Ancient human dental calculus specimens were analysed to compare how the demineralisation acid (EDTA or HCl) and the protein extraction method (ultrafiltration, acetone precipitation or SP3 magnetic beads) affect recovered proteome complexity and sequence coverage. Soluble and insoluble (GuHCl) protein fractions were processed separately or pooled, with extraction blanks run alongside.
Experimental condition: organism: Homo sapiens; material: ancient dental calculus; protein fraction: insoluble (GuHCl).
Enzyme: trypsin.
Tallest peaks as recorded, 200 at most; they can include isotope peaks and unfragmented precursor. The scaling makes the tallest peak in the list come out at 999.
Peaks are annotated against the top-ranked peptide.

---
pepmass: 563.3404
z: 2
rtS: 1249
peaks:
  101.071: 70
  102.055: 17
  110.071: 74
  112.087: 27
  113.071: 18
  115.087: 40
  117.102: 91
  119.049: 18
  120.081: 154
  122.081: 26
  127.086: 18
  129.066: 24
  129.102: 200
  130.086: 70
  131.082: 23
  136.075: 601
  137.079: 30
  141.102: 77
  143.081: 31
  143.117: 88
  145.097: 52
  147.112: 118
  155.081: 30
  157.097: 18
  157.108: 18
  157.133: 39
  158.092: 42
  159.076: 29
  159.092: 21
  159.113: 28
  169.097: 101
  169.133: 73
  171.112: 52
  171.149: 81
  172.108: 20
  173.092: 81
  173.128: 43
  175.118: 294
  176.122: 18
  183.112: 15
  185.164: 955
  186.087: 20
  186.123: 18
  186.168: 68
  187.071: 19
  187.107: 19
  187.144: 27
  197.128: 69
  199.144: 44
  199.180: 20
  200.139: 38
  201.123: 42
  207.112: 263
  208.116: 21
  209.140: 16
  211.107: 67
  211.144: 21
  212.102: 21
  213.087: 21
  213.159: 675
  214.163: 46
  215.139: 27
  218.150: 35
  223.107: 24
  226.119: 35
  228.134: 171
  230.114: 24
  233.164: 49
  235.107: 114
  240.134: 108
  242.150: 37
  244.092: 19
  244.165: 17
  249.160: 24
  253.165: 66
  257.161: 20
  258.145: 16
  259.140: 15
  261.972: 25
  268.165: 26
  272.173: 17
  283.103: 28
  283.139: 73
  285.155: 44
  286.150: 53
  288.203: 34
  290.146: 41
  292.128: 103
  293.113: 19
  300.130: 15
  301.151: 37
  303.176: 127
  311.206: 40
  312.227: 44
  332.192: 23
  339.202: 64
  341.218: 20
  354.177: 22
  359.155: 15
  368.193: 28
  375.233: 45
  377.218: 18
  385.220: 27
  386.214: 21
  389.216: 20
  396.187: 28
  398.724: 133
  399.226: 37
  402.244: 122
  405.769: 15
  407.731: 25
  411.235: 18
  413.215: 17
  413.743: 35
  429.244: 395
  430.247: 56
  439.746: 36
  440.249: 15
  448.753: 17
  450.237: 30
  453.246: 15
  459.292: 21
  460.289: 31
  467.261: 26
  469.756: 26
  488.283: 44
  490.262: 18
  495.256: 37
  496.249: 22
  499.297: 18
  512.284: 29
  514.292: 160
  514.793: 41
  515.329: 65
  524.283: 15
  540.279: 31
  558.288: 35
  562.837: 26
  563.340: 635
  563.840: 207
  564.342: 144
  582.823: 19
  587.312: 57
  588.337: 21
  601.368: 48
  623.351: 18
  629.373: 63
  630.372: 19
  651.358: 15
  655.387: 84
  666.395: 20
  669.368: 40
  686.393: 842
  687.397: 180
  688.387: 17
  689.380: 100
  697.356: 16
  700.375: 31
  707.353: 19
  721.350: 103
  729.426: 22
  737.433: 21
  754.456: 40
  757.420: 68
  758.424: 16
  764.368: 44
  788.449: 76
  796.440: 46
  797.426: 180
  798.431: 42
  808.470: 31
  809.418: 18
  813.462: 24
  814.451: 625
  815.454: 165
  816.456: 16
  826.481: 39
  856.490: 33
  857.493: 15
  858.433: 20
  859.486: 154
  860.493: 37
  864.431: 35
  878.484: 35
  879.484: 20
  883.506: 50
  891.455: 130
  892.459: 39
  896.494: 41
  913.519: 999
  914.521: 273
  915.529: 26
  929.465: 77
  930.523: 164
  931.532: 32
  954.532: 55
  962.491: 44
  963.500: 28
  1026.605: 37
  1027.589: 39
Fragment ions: 175.118: y1 | 303.176: y2 | 402.244: y3 | 515.329: y4 | 629.373: y5 | 686.393: y6 | 814.451: y7 | 407.731: y7++ | 913.519: y8 | 1026.605: y9 | 213.159: b2 | 312.227: b3 | 157.108: y1-H2O | 158.092: y1-NH3 | 286.150: y2-NH3 | 385.220: y3-NH3 | 669.368: y6-NH3 | 797.426: y7-NH3 | 896.494: y8-NH3 | 448.753: y8-NH3++ | 185.164: a2 | 563.340: precursor++ | 186.087: QG internal | 200.139: VQ-CO internal | 228.134: VQ internal | 285.155: VQG internal | 300.130: QGN internal | 341.218: IVQ internal | 413.215: QGNL internal | 101.071: imm. Q | 112.087: imm. R-NH3 | 176.122: y1 13C | 186.168: a2 13C | 214.163: b2 13C | 563.840: precursor++ 13C | 564.342: precursor++ 13C2 | 630.372: y5 13C | 687.397: y6 13C | 798.431: y7-NH3 13C | 815.454: y7 13C | 816.456: y7 13C2 | 914.521: y8 13C | 915.529: y8 13C2
Putative IDs:
1. VIVQGNLVQR (prob. 0.99)
Mods: none
Formula: C49H88N16O14
Intensity explained: 49%
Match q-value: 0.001
Precursor neutral mass: 1124.666 Da